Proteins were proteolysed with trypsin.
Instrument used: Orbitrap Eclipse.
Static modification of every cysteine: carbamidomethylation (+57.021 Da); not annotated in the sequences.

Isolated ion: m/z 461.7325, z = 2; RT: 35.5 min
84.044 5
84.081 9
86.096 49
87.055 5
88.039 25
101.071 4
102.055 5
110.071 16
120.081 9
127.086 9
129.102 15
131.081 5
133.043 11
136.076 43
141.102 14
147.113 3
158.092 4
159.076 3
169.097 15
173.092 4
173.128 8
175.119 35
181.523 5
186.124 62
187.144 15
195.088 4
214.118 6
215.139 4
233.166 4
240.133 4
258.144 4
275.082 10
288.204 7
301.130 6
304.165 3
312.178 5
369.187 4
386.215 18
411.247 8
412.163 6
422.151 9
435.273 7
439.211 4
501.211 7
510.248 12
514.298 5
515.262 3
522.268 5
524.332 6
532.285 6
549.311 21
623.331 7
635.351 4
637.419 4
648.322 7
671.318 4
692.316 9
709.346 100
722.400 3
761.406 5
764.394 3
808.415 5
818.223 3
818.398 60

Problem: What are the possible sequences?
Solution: NVCNFIR (prob. 99%)

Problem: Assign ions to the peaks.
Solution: 175.119 = y_1; 288.204 = y_2; 435.273 = y_3; 549.311 = y_4; 709.346 = y_5; 808.415 = y_6; 214.118 = b_2; 158.092 = y_1-NH3; 532.285 = y_4-NH3; 692.316 = y_5-NH3; 87.055 = a_1; 186.124 = a_2; 275.082 = int CN; 422.151 = int CNF; 86.096 = imm. L/I; 120.081 = imm. F; 133.043 = imm. C(cam)

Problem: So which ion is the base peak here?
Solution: Assignment for m/z 709.346: y_5, i.e. the last 5 residues (CNFIR), charge 1+.

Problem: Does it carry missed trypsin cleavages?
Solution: None.

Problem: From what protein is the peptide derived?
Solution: 2-oxoglutarate dehydrogenase, mitochondrial (TGME49_244200, S8F732), residues 298 to 304.